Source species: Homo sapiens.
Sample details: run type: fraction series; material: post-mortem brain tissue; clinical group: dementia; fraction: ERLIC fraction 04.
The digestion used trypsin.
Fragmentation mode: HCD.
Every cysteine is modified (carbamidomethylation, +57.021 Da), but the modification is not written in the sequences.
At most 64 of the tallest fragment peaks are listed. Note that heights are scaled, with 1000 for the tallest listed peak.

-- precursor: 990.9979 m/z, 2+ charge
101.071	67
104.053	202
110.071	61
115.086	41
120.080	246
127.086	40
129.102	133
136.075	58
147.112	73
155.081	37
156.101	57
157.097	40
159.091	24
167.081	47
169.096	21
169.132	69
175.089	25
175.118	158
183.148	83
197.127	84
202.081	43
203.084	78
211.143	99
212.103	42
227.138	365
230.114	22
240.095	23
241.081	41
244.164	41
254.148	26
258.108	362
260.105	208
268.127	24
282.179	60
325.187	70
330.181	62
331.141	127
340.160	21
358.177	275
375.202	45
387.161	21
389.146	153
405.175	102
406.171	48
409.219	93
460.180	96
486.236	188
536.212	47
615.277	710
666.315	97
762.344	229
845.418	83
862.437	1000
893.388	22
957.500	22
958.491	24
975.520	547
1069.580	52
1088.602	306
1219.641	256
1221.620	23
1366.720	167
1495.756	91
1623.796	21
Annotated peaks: {"175.118": "y1", "409.219": "y3", "666.315": "y6", "862.437": "y8", "975.520": "y9", "1088.602": "y10", "1219.641": "y11", "1366.720": "y12", "1495.756": "y13", "156.101": "b1", "227.138": "b2", "358.177": "b3", "486.236": "b4", "615.277": "b5", "762.344": "b6", "893.388": "b7", "845.418": "y8-NH3", "958.491": "y9-NH3", "330.181": "a3", "129.102": "internal VG-CO", "157.097": "internal VG", "169.132": "internal PV-CO", "175.089": "internal AM-CO", "183.148": "internal LP-CO", "197.127": "internal PV", "203.084": "internal AM", "211.143": "internal LP", "230.114": "internal QE-CO", "240.095": "internal QE-H2O", "254.148": "internal PVG", "258.108": "internal QE", "260.105": "internal MQ", "325.187": "internal PVGA", "331.141": "internal AMQ", "387.161": "internal QEF-H2O", "389.146": "internal MQE", "405.175": "internal QEF", "460.180": "internal AMQE", "536.212": "internal MQEF", "101.071": "immonium Q", "104.053": "immonium M", "120.080": "immonium F"}
Putative peptide: [Acetyl]-LAMQEFMILPVGAESFR
Estimated confidence: almost certain, 99%
Monoisotopic mass: 1979.9849 Da
Mass error: -1.8 ppm
Backbone bonds with an ion: 12 of 16
Protein's organism: Homo sapiens
Neutral mass: 1979.981 Da